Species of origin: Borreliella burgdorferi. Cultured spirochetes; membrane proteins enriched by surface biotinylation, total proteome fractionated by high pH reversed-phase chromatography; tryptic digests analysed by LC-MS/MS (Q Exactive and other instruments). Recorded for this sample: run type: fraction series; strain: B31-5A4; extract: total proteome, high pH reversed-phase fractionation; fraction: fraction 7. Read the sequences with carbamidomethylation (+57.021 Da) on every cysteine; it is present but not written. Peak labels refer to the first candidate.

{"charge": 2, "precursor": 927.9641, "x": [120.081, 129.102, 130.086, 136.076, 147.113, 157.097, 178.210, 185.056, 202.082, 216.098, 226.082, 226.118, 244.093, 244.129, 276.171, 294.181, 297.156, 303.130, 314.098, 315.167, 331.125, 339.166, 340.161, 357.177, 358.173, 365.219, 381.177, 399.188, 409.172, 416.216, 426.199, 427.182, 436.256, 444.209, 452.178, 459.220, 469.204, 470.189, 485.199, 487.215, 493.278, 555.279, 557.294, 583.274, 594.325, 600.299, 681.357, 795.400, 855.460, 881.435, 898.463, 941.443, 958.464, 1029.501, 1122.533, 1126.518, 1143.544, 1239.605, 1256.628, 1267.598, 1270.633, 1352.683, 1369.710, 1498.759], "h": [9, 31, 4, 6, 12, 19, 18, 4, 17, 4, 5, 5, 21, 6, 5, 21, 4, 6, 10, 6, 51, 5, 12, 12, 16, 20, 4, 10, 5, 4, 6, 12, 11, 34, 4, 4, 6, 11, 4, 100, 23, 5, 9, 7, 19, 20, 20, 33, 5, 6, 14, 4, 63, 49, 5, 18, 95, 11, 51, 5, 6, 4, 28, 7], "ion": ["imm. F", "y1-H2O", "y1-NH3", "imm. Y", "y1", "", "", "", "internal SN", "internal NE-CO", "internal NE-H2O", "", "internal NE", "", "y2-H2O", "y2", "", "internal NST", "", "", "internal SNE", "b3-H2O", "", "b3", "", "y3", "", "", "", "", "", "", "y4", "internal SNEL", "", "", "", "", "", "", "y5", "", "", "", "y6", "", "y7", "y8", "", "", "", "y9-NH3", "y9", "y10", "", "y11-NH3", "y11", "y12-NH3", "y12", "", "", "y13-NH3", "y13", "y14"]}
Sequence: (+42.01)-LSNELLNAYNSTGAAFK - very strong
Elemental formula: C82H127N21O28
Monoisotopic mass: 1853.9159 Da
Share of listed intensity explained: 66%
Backbone bonds with an ion: 14 of 16